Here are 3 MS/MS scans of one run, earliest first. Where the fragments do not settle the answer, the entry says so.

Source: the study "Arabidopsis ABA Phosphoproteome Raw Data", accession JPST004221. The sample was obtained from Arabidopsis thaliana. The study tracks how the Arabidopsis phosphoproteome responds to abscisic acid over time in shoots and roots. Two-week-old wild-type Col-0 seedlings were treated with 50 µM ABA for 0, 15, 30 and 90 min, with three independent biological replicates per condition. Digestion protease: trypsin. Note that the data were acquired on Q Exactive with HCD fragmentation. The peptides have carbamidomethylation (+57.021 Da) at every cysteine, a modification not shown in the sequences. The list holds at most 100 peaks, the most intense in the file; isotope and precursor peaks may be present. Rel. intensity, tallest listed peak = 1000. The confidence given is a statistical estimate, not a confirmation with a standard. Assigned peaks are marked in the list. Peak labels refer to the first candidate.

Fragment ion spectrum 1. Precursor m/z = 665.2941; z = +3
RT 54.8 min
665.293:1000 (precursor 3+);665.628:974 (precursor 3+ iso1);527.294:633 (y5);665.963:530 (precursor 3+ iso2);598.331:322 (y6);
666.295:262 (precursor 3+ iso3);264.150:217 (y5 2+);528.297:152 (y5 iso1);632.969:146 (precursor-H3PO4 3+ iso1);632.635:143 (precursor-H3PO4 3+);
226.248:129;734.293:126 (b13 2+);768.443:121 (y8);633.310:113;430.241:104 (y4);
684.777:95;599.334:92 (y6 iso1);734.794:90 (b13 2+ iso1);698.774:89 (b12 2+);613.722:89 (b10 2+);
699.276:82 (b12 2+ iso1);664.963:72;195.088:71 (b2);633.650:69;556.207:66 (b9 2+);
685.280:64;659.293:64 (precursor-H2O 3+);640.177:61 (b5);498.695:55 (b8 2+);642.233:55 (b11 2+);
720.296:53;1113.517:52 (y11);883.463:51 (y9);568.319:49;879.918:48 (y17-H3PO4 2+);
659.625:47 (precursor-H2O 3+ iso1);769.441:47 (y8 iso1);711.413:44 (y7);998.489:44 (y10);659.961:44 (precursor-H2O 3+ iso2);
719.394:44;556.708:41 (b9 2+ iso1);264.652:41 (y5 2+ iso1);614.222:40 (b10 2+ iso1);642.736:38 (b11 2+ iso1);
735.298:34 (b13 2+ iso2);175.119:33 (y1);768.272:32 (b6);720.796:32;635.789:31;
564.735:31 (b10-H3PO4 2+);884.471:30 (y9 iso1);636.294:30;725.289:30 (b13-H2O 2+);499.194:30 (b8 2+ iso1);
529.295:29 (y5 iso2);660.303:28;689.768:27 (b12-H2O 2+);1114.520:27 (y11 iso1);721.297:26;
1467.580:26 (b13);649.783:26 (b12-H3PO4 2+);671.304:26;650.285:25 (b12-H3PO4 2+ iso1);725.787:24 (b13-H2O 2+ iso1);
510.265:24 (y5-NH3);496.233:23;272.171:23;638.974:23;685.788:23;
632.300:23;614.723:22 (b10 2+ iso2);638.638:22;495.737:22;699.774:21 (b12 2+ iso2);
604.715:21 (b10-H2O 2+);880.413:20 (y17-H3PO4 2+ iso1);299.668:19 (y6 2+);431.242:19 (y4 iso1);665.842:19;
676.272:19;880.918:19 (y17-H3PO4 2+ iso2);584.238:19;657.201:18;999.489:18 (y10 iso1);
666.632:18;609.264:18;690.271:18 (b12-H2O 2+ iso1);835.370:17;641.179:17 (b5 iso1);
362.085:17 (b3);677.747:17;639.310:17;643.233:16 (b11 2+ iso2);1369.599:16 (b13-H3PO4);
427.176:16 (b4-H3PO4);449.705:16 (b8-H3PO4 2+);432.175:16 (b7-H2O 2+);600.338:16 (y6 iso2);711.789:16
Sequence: HGS[+79.9663]YDKLDDDGLAPPGTR
Conf.: 99%
Modified residues: phosphorylation on S3
Intensity explained: 85%

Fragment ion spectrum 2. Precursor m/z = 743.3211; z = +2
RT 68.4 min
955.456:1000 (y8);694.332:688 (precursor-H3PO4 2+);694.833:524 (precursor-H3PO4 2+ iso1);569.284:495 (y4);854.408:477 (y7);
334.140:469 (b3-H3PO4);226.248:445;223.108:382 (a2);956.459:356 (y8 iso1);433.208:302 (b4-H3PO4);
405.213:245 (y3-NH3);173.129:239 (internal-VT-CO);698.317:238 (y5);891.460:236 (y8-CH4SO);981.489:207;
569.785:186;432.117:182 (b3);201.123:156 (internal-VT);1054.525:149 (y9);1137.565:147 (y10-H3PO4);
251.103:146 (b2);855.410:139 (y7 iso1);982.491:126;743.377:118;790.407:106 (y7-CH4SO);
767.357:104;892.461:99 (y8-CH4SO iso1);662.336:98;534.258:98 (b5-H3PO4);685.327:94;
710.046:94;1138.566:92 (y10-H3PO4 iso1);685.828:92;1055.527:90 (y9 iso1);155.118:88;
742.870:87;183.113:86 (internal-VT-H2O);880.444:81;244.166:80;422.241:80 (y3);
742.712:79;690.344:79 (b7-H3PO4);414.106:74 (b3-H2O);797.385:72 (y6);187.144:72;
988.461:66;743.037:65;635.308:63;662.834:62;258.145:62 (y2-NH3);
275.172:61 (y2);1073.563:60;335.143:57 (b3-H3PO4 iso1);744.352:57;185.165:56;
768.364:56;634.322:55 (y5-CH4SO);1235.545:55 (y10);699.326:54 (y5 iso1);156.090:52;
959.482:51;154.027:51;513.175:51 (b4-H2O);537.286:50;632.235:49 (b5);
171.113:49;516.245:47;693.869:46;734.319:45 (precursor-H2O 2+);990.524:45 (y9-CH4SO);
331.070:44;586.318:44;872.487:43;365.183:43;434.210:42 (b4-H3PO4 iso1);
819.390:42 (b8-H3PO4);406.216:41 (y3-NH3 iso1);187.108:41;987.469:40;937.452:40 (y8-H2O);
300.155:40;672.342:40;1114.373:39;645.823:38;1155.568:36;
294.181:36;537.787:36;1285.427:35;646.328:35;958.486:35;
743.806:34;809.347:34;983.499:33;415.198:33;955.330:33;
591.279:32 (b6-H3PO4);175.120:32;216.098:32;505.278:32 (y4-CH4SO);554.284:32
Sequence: SYT[+79.9663]VTGVEM[+15.9949]FQK
Conf.: 90%
Alternative assignments: S[+79.9663]YTVTGVEM[+15.9949]FQK (confidence 10%)
The site of the modification is ambiguous.
Modified residues: phosphorylation on T3 and oxidation on M9
Intensity explained: 69%

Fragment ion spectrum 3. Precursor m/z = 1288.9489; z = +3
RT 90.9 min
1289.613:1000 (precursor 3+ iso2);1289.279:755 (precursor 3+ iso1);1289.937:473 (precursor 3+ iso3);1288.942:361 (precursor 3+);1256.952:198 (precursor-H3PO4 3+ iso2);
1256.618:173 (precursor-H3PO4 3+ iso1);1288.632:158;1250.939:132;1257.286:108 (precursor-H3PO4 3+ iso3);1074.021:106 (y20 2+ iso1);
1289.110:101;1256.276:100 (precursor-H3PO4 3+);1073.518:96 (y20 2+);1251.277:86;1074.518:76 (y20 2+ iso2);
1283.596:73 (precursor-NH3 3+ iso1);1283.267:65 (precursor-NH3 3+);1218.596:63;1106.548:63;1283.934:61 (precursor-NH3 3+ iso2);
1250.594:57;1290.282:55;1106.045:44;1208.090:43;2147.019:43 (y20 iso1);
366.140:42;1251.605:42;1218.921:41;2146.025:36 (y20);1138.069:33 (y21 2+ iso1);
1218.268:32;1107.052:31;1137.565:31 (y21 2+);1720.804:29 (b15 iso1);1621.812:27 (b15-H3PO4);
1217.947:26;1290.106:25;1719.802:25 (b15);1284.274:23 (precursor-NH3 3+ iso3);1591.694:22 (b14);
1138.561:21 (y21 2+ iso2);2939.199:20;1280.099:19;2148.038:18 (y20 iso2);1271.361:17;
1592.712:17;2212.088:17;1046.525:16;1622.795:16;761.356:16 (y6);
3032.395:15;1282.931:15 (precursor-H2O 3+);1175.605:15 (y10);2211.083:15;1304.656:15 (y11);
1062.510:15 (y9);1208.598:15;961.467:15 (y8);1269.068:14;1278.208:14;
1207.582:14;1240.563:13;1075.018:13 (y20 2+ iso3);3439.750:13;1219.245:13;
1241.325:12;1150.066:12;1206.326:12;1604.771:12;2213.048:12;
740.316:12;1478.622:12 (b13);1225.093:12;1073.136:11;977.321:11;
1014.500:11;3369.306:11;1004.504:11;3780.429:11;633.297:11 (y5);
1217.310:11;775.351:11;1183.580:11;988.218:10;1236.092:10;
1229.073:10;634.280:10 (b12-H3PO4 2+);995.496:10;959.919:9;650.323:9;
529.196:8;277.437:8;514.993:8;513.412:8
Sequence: DPSRAS[+79.9663]LGNEEELIKPPESATSTAELTTVQSENQR
Conf.: 45%
Alternative assignments: DPS[+79.9663]RASLGNEEELIKPPESATSTAELTTVQSENQR (confidence 45%)
The site of the modification is ambiguous.